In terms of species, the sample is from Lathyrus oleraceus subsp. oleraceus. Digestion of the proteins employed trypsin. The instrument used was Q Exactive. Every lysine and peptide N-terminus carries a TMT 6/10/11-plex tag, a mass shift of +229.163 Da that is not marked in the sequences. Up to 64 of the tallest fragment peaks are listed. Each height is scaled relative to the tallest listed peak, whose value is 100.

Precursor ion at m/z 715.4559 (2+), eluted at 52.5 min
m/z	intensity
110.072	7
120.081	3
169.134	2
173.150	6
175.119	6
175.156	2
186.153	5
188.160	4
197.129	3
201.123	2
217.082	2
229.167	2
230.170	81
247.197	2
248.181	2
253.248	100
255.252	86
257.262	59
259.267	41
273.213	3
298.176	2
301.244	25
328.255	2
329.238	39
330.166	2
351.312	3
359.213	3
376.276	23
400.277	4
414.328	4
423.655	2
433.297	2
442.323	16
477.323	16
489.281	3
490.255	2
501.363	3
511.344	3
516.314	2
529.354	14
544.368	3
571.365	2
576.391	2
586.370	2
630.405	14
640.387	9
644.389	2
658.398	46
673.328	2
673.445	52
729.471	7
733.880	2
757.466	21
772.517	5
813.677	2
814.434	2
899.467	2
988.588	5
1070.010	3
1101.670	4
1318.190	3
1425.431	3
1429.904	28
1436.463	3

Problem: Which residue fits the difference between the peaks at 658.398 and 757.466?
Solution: Here the gap is 99.068, a match for valine (V) with its residue mass of 99.068.

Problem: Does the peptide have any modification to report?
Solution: Negative.

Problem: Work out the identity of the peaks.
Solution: 376.276 -> y1; 477.323 -> y2; 576.391 -> y3; 673.445 -> y4; 772.517 -> y5; 988.588 -> y7; 1101.670 -> y8; 329.238 -> b1; 442.323 -> b2; 529.354 -> b3; 658.398 -> b4; 757.466 -> b5; 511.344 -> b3-H2O; 640.387 -> b4-H2O; 301.244 -> a1; 414.328 -> a2; 501.363 -> a3; 630.405 -> a4; 729.471 -> a5; 1429.904 -> prec; 298.176 -> internal PVT; 330.166 -> internal ISE; 230.170 -> whole tag

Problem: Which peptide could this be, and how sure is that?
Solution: VISEVPVTK
ID confidence: almost certain, 99%

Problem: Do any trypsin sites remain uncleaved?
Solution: The peptide contains none.

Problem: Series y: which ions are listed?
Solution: y1, y2, y3, y4, y5, y7 and y8.